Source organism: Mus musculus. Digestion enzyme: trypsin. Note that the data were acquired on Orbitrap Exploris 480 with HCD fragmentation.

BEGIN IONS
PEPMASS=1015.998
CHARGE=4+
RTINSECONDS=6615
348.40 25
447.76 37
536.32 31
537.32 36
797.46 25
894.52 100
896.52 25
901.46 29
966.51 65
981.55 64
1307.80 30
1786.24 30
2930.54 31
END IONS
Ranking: {"ALIHTPPQRPQDDYSVLFEDTSYADGYSPPLNVAQR": "60%", "another sequence or form": "40%"}
Measured neutral mass: 4059.963 Da
Fragment annotation: 447.76 (y8++) | 536.32 (b5+) | 797.46 (y7+) | 894.52 (y8+) | 966.51 (b17++) | 981.55 (y9+)